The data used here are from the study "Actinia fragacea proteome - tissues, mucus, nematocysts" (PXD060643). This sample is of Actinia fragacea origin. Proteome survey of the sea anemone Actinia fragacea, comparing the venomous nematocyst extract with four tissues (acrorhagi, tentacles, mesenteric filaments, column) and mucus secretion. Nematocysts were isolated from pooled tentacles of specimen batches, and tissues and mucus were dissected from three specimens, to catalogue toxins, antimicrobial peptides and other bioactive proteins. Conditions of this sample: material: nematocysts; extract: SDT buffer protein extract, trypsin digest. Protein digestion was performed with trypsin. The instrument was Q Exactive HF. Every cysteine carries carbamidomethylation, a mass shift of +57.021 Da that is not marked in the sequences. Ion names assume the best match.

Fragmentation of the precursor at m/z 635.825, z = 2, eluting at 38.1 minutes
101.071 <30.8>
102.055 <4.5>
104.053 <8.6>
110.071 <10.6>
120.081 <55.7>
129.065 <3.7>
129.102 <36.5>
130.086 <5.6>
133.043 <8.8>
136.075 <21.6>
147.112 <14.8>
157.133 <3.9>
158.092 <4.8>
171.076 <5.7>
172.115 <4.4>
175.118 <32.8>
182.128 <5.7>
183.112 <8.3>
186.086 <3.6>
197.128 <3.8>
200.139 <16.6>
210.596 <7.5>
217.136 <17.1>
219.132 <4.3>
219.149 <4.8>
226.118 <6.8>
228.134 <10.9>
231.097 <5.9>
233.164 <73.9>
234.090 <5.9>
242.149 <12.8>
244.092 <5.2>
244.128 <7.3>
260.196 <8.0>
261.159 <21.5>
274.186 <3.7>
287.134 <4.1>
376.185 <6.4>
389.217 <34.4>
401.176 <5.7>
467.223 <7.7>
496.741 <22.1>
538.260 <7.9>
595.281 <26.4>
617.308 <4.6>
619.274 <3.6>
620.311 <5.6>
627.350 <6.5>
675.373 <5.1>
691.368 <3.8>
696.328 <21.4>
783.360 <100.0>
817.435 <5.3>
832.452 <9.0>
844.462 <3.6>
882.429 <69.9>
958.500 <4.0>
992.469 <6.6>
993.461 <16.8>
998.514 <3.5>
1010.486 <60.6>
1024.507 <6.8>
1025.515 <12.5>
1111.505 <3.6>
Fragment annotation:
m/z 101.071: imm. Q
m/z 102.055: imm. E
m/z 120.081: imm. F
m/z 129.065: int GA
m/z 136.075: imm. Y
m/z 158.092: y1-NH3
m/z 175.118: y1
m/z 200.139: int QV-CO
m/z 228.134: int QV
m/z 233.164: a2
m/z 242.149: int IQ
m/z 261.159: b2
m/z 287.134: y2-NH3
m/z 389.217: b3
m/z 467.223: y3
m/z 496.741: y9-H2O++
m/z 538.260: y4
m/z 595.281: y5
m/z 696.328: y6
m/z 783.360: y7
m/z 882.429: y8
m/z 992.469: y9-H2O
m/z 993.461: y9-NH3
m/z 1010.486: y9
Peptide candidates:
#1 FIQVSTGAYER 0.99
Modified residues: none; Formula: C57H87N15O18; Calculated mass: 1269.6354 Da; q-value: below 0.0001; Measured neutral mass: 1269.635 Da